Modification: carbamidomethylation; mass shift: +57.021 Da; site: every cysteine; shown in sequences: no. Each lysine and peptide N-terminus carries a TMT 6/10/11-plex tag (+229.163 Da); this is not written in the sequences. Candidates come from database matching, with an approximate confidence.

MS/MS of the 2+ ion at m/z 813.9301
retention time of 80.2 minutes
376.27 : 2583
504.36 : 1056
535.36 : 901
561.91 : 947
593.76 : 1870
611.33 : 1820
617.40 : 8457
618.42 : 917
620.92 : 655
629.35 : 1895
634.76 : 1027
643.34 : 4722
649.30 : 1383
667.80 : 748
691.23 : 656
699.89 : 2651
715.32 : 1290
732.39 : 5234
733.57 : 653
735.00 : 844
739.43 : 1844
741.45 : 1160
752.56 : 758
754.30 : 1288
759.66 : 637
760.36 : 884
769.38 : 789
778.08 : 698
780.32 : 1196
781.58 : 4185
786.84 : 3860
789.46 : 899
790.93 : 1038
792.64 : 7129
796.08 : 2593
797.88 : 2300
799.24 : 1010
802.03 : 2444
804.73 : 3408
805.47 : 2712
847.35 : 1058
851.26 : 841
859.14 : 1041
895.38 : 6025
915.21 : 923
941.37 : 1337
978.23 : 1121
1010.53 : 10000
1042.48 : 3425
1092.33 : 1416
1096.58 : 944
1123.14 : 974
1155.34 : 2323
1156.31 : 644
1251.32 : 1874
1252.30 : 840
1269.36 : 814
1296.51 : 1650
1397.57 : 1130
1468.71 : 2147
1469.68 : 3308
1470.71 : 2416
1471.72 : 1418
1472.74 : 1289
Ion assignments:
| m/z | ion |
|---|---|
| 376.27 | y1 |
| 504.36 | y2 |
| 617.40 | y3 |
| 732.39 | y4 |
| 847.35 | y5 |
| 1296.51 | y9 |
| 535.36 | b3 |
| 649.30 | b4 |
| 780.32 | b5 |
| 895.38 | b6 |
| 1010.53 | b7 |
| 715.32 | y4-NH3 |
| 804.73 | p-H2O 2+ |
| 618.42 | y3 isotope |
| 733.57 | y4 isotope |
Sequences that fit: {"TGFNMDDLQK": "99%"}
Modified residues: only the fixed ones; Calculated mass: 1625.8489 Da; Share of listed intensity explained: 35%; Bonds covered: 8 of 9; Protein: Protein MON2 homolog (MON2, Q7Z3U7); Measured neutral mass: 1625.846 Da

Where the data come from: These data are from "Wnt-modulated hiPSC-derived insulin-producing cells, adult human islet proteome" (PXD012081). Sample source (organism): Homo sapiens. Recorded for this sample: run type: fraction series; material: hiPSC-derived pancreatic endocrine cells and adult pancreatic islets (mixed in TMT pool); extract: basic pH reversed-phase peptide fraction. enzyme=trypsin. Instrument: Orbitrap Fusion; fragmentation: CID. Fragment m/z values are accurate only to about 0.5.